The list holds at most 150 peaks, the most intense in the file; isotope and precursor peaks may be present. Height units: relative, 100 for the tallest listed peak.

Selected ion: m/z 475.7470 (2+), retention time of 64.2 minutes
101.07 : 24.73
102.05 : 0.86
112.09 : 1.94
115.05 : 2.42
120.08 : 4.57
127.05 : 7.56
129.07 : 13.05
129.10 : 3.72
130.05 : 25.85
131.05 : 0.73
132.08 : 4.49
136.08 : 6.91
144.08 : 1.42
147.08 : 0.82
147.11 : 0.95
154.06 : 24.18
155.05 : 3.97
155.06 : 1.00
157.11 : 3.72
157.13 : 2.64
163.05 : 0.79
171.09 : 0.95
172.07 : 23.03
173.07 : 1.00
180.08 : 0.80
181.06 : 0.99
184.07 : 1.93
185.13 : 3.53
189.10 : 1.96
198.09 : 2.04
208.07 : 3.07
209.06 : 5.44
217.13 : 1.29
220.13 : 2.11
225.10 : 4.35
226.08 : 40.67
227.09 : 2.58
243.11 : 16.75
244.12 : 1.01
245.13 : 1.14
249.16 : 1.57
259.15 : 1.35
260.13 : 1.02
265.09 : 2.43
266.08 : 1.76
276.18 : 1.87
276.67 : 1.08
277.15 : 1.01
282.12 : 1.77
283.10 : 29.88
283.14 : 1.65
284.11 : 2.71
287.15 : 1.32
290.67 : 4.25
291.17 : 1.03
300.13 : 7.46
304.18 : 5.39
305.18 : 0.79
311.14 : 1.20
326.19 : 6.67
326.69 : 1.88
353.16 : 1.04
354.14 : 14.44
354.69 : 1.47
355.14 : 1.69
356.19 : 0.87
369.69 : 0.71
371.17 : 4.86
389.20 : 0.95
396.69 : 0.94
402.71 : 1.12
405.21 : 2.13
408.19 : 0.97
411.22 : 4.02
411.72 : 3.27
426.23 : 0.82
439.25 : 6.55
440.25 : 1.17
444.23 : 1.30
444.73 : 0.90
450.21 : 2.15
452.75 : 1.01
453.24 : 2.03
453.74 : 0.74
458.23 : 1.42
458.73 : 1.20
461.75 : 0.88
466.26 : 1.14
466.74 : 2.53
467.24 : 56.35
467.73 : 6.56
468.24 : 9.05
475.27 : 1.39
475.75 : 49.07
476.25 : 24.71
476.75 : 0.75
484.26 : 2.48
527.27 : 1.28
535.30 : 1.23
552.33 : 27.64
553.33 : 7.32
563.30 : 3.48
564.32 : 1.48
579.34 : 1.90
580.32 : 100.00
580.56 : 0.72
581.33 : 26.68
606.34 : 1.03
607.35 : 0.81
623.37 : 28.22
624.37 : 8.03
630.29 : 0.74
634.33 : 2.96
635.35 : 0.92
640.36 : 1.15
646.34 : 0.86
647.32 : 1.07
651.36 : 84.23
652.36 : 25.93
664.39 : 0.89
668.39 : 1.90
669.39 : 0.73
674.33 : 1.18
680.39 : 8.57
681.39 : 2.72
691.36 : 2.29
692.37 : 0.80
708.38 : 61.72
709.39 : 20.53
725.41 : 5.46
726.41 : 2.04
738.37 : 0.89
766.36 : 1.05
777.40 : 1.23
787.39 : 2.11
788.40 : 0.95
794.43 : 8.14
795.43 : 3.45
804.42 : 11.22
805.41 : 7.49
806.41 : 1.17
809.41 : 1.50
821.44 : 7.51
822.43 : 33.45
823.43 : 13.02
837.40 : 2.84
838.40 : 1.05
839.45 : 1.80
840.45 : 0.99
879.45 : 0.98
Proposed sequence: YFIRQSH - 70%; none of these - 30%
Fragment ions:
101.07	Q immonium
112.09	R-17 immonium
120.08	F immonium
136.08	Y immonium
225.10	y2-18
243.11	y2
283.14	a2
290.67	b4(2+)
291.17	b4(2+) iso1
311.14	b2
353.16	y3-18
354.14	y3-17
354.69	b5(2+)
355.14	y3-17 iso1
371.17	y3
389.20	b6-18(2+)
466.74	precursor-18(2+)
475.75	precursor(2+)
476.25	precursor(2+) iso1
476.75	precursor(2+) iso2
527.27	y4
552.33	a4
553.33	a4 iso1
563.30	b4-17
580.32	b4
581.33	b4 iso1
640.36	y5
680.39	a5
681.39	a5 iso1
691.36	b5-17
708.38	b5
709.39	b5 iso1
777.40	b6-18

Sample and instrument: Conditions of this sample: material: tempeh; extract: SDS lysate, S-Trap tryptic peptides. For digestion, trypsin was used. The peptide ions were fragmented by HCD; the mass spectrometer was Orbitrap Exploris 480.